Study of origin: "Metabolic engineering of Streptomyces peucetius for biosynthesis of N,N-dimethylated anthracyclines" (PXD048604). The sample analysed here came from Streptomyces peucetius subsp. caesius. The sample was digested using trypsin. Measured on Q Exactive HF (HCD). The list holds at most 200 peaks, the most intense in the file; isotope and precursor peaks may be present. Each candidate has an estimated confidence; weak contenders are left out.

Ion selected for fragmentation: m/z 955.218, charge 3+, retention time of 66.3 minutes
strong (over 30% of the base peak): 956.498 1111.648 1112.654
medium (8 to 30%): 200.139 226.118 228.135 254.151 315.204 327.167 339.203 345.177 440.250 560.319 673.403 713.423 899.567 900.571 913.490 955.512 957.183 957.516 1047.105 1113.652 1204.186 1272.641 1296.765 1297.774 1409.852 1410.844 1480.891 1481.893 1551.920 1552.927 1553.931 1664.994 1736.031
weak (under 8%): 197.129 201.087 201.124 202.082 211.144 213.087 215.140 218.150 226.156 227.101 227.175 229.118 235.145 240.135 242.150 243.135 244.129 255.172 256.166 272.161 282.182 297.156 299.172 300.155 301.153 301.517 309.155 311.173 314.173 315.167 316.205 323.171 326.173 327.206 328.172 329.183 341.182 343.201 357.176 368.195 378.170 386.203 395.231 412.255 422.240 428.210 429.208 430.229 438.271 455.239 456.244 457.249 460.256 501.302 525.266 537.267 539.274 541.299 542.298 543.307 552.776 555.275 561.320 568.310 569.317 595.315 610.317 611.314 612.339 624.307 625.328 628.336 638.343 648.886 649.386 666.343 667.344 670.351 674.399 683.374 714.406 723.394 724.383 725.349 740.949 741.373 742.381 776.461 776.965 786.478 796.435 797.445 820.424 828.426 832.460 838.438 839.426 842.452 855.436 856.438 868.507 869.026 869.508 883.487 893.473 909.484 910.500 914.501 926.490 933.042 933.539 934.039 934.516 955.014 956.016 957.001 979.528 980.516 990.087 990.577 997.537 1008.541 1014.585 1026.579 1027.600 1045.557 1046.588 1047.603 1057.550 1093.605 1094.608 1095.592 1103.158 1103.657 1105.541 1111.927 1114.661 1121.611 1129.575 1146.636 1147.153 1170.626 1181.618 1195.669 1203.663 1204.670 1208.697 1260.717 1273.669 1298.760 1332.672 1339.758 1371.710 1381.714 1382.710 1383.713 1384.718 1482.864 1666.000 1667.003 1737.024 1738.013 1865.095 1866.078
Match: SVGTINSLNLEAIAALK[+57.0215]PDLILGSQLR (0.90)
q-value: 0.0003 | Neutral mass: 2862.632 Da | Residues whose order the peaks leave open: S1-G3, I5-S7, L8-L10, G23-R27
Explained peaks: 197.129 [TI-H2O internal]; 200.139 [IN-CO internal]; 201.087 [EA internal]; 201.124 [SL internal]; 202.082 [NS internal]; 213.087 [PD internal]; 215.140 [TI internal]; 226.118 [b3-H2O]; 227.175 [LI internal]; 228.135 [IN internal]; 229.118 [DL internal]; 242.150 [QL internal]; 243.135 [LE internal]; 244.129 [b3]; 254.151 [GTI-H2O internal]; 256.166 [AIA internal]; 272.161 [GTI internal]; 297.156 [INS-H2O internal]; 311.173 [TIN-H2O internal]; 314.173 [LEA internal]; 315.167 [INS internal]; 326.173 [PDL internal]; 327.167 [b4-H2O]; 328.172 [b4-H2O M+1]; 329.183 [TIN internal]; 345.177 [b4]; 357.176 [NLE internal]; 386.203 [GTIN internal]; 429.208 [NSLN internal]; 440.250 [b5-H2O]; 555.275 [b6-NH3]; 560.319 [y5]; 561.320 [y5 M+1]; 648.886 [y11++]; 649.386 [y11++ M+1]; 673.403 [y6]; 740.949 [y13++]; 776.461 [y14++]; 776.965 [y14++ M+1]; 786.478 [y7]; 899.567 [y8]; 900.571 [y8 M+1]; 933.042 [y17++]; 933.539 [y17++ M+1]; 934.039 [y17++ M+2]; 1014.585 [y9]; 1103.158 [y20++]; 1103.657 [y20++ M+1]; 1111.648 [y10]; 1112.654 [y10 M+1]; 1113.652 [y10 M+2]; 1114.661 [y10 M+3]; 1181.618 [b12-H2O]; 1296.765 [y11]; 1297.774 [y11 M+1]; 1409.852 [y12]; 1410.844 [y12 M+1]; 1480.891 [y13]; 1481.893 [y13 M+1]; 1551.920 [y14]; 1552.927 [y14 M+1]; 1553.931 [y14 M+2]; 1664.994 [y15]; 1666.000 [y15 M+1]; 1667.003 [y15 M+2]; 1736.031 [y16]; 1737.024 [y16 M+1]; 1738.013 [y16 M+2]; 1865.095 [y17]